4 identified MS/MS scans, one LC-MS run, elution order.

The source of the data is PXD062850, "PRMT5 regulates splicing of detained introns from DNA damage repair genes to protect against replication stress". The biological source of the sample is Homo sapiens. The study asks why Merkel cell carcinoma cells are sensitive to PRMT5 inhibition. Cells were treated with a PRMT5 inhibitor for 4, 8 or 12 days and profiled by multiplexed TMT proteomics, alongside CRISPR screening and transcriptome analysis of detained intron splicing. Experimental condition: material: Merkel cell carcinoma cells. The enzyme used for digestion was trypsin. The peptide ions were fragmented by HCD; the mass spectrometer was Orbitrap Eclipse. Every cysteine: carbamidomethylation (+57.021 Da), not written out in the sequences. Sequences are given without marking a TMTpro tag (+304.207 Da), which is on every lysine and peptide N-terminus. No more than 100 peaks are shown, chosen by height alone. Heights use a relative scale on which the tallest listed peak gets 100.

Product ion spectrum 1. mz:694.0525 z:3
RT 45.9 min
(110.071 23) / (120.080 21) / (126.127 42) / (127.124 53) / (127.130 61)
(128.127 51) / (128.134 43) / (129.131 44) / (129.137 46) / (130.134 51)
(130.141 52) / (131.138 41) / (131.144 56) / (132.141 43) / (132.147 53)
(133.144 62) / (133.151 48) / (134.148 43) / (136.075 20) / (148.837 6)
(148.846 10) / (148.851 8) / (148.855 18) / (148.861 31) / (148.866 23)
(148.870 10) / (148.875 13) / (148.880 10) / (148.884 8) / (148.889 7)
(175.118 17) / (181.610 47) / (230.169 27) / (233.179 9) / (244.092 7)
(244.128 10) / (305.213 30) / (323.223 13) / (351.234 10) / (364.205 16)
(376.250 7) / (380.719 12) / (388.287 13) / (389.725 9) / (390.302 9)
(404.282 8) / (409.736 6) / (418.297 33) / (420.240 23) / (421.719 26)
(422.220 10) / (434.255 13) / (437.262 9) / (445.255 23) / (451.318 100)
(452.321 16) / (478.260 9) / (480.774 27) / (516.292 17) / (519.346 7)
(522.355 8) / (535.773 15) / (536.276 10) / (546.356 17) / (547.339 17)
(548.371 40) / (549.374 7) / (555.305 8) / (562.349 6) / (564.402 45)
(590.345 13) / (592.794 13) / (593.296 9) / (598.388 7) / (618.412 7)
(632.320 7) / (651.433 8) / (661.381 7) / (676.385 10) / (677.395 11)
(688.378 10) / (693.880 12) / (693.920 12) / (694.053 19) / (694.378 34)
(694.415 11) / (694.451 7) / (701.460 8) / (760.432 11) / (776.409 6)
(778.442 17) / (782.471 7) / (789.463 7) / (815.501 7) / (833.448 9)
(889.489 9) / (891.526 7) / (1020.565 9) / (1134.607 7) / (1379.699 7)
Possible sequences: {"LQMTIENMNHLK": "99%"}
Elemental formula: C78[13C]14H156N20[15N]4O25S2
Precursor error: -5.2 ppm
Matched intensity: 58%
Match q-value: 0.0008
Protein match: Mini-chromosome maintenance complex-binding protein (MCMBP, Q9BTE3)
Residues: 420-431
Organism: Homo sapiens
Residues whose order the peaks leave open: none
Assigned peaks: {"110.071": "Imm-H", "126.127": "reporter", "127.124": "reporter", "127.130": "reporter", "128.127": "reporter", "128.134": "reporter", "129.131": "reporter", "129.137": "reporter", "130.134": "reporter", "130.141": "reporter", "131.138": "reporter", "131.144": "reporter", "132.141": "reporter", "132.147": "reporter", "133.144": "reporter", "133.151": "reporter", "134.148": "reporter", "305.213": "whole tag", "351.234": "y(3)++", "390.302": "a(1)", "418.297": "b(1)", "451.318": "y(1)", "452.321": "y(1) 13C", "546.356": "b(2)", "564.402": "y(2)", "677.395": "b(3)", "688.378": "p-NH3+++", "694.053": "p+++", "701.460": "y(3)", "760.432": "b(4)-H2O", "778.442": "b(4)", "815.501": "y(4)", "891.526": "b(5)", "1020.565": "b(6)", "1134.607": "b(7)", "1379.699": "b(9)"}

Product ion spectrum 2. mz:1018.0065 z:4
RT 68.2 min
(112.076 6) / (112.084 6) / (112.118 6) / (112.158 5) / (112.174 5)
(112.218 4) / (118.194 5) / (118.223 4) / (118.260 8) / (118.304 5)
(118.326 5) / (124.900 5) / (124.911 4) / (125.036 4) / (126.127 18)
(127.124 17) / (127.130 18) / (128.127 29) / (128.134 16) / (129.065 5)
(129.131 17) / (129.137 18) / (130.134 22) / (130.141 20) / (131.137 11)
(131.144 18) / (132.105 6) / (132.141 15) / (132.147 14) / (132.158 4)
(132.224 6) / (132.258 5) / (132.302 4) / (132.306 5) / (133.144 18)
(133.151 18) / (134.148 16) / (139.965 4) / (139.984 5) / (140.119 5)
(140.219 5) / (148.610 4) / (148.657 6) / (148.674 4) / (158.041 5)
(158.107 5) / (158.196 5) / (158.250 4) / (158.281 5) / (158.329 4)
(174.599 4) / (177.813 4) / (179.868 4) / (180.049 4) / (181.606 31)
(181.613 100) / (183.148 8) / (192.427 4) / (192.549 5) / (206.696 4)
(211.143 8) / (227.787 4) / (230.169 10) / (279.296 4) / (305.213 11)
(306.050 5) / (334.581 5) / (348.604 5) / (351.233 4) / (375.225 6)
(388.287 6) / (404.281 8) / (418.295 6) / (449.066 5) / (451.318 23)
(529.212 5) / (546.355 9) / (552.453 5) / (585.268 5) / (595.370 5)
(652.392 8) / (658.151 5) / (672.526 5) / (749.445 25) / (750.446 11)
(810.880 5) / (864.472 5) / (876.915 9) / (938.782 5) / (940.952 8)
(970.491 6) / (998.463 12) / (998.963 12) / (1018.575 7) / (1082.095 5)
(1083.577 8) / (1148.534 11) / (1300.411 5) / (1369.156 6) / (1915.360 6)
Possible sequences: {"VASFCTLTDMQHGQDLEGAQELPLCVDPGSGK": "90%"}
Elemental formula: C161[13C]14H280N42[15N]4O58S3
Precursor error: +2.0 ppm
Matched intensity: 48%
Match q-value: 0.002
Protein match: Signal-induced proliferation-associated 1-like protein 2 (SIPA1L2, Q9P2F8)
Residues: 1609-1640
Organism: Homo sapiens
Residues whose order the peaks leave open: A2-T6, T8-G13, L16-V26, S30-G31
Assigned peaks: {"126.127": "reporter", "127.124": "reporter", "127.130": "reporter", "128.127": "reporter", "128.134": "reporter", "129.131": "reporter", "129.137": "reporter", "130.134": "reporter", "130.141": "reporter", "131.137": "reporter", "131.144": "reporter", "132.141": "reporter", "132.147": "reporter", "133.144": "reporter", "133.151": "reporter", "134.148": "reporter", "305.213": "whole tag", "375.225": "y(5)++", "404.281": "b(1)", "451.318": "y(1)", "595.370": "y(3)", "652.392": "y(4)", "749.445": "y(5)", "750.446": "y(5) 13C", "864.472": "y(6)", "876.915": "b(13)++", "940.952": "b(14)++", "970.491": "b(6)", "998.463": "b(15)++", "998.963": "b(15)++ 13C", "1083.577": "b(7)"}

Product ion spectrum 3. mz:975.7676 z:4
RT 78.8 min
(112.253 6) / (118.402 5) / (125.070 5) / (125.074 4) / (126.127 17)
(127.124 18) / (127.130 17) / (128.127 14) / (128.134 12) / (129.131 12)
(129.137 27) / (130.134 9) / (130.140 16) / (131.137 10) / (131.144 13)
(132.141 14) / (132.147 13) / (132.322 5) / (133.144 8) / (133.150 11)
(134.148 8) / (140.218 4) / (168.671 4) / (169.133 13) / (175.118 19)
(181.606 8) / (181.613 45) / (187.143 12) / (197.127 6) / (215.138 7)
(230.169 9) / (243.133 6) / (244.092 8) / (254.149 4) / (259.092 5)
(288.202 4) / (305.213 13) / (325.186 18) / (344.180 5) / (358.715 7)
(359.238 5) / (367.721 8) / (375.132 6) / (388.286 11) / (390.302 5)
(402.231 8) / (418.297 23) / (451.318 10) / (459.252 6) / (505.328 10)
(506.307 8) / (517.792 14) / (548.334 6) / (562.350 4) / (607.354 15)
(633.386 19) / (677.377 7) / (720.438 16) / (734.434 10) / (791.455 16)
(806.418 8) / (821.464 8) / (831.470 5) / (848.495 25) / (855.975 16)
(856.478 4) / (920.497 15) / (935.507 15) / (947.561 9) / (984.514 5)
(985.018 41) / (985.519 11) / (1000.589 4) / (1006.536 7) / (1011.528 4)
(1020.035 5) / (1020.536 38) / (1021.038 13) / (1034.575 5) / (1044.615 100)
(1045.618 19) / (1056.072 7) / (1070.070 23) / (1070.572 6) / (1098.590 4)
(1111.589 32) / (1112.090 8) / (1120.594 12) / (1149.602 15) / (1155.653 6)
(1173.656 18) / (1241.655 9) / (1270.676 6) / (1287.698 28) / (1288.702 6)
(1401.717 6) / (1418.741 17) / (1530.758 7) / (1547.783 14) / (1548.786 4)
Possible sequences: {"LSQTSNVDKEEEAVTIEMNEPVQLTFALR": "99%"}
Elemental formula: C157[13C]14H281N39[15N]4O57S
Precursor error: -1.8 ppm
Matched intensity: 84%
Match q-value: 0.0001
Protein match: Proliferating cell nuclear antigen (PCNA, P12004)
Residues: 182-210
Organism: Homo sapiens
Residues whose order the peaks leave open: none
Assigned peaks: {"126.127": "reporter", "127.124": "reporter", "127.130": "reporter", "128.127": "reporter", "128.134": "reporter", "129.131": "reporter", "129.137": "reporter", "130.134": "reporter", "130.140": "reporter", "131.137": "reporter", "131.144": "reporter", "132.141": "reporter", "132.147": "reporter", "133.144": "reporter", "133.150": "reporter", "134.148": "reporter", "169.133": "int. PV-CO", "175.118": "y(1)", "187.143": "int. TI-CO", "197.127": "int. PV", "215.138": "int. TI", "243.133": "int. IE", "244.092": "int. NE", "259.092": "int. EE", "288.202": "y(2)", "305.213": "whole tag", "325.186": "int. PVQ", "344.180": "int. TIE", "359.238": "y(3)", "375.132": "int. EMN", "390.302": "a(1)", "418.297": "b(1)", "505.328": "b(2)", "506.307": "y(4)", "548.334": "int. DK", "562.350": "int. KE", "607.354": "y(5)", "633.386": "b(3)", "677.377": "int. DKE", "720.438": "y(6)", "734.434": "b(4)", "791.455": "b(9)++", "806.418": "int. DKEE", "821.464": "b(5)", "831.470": "y(7)-NH3", "848.495": "y(7)", "855.975": "b(10)++", "856.478": "b(10)++ 13C", "920.497": "b(11)++", "935.507": "b(6)", "947.561": "y(8)", "985.018": "b(12)++", "985.519": "b(12)++ 13C", "1011.528": "b(13)-H2O++", "1020.536": "b(13)++", "1021.038": "b(13)++ 13C", "1034.575": "b(7)", "1044.615": "y(9)", "1045.618": "y(9) 13C", "1070.070": "b(14)++", "1070.572": "b(14)++ 13C", "1111.589": "b(15)-H2O++", "1112.090": "b(15)-H2O++ 13C", "1120.594": "b(15)++", "1149.602": "b(8)", "1155.653": "y(10)-H2O", "1173.656": "y(10)", "1241.655": "b(17)++", "1270.676": "y(11)-NH3", "1287.698": "y(11)", "1288.702": "y(11) 13C", "1401.717": "y(12)-NH3", "1418.741": "y(12)", "1530.758": "y(13)-NH3", "1547.783": "y(13)", "1548.786": "y(13) 13C"}

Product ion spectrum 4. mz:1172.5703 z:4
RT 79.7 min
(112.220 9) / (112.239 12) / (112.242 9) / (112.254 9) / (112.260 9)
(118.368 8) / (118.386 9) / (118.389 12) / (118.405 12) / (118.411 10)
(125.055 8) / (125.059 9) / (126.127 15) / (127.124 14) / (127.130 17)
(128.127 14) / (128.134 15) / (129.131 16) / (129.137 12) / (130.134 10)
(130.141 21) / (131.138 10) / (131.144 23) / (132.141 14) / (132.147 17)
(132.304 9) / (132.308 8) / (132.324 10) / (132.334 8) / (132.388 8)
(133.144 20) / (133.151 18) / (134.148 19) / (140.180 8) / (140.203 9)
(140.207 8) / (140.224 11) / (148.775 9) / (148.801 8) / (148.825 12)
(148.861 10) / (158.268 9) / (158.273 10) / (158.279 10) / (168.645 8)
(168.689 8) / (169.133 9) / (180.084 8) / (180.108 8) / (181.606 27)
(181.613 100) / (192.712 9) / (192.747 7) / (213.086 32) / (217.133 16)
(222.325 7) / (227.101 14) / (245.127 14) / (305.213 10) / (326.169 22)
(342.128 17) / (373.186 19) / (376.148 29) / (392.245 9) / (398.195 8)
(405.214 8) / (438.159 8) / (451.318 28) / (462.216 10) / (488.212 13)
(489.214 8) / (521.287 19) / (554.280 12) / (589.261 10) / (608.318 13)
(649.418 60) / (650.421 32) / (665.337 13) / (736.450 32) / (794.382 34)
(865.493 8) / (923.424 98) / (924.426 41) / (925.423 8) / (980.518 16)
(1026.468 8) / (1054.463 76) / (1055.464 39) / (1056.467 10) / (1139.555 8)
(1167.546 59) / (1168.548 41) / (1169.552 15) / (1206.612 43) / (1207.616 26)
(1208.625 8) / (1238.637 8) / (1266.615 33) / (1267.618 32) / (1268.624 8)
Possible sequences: {"SESGEEMLVPFQDTPVEVEQNTELPDYLPEDESPTK": "90%"}
Elemental formula: C192[13C]14H318N42[15N]4O75S
Precursor error: -0.7 ppm
Matched intensity: 68%
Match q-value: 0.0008
Protein match: Armadillo repeat-containing protein 1 (ARMC1, Q9NVT9)
Residues: 214-249
Organism: Homo sapiens
Residues whose order the peaks leave open: P10-L28, P29-E30, P34-T35
Assigned peaks: {"126.127": "reporter", "127.124": "reporter", "127.130": "reporter", "128.127": "reporter", "128.134": "reporter", "129.131": "reporter", "129.137": "reporter", "130.134": "reporter", "130.141": "reporter", "131.138": "reporter", "131.144": "reporter", "132.141": "reporter", "132.147": "reporter", "133.144": "reporter", "133.151": "reporter", "134.148": "reporter", "305.213": "whole tag", "326.169": "int. PVE", "342.128": "int. PED", "373.186": "int. PFQ", "376.148": "int. PDY", "392.245": "b(1)", "451.318": "y(1)", "488.212": "int. PFQD", "489.214": "int. PFQD 13C", "521.287": "b(2)", "554.280": "int. PVEVE", "589.261": "int. PFQDT", "608.318": "b(3)", "649.418": "y(3)", "650.421": "y(3) 13C", "665.337": "b(4)", "736.450": "y(4)", "794.382": "b(5)", "865.493": "y(5)", "923.424": "b(6)", "924.426": "b(6) 13C", "925.423": "b(6) 13C2", "980.518": "y(6)", "1026.468": "a(7)", "1054.463": "b(7)", "1055.464": "b(7) 13C", "1056.467": "b(7) 13C2", "1139.555": "a(8)", "1167.546": "b(8)", "1168.548": "b(8) 13C", "1169.552": "b(8) 13C2", "1206.612": "y(8)", "1207.616": "y(8) 13C", "1208.625": "y(8) 13C2", "1266.615": "b(9)", "1267.618": "b(9) 13C", "1268.624": "b(9) 13C2"}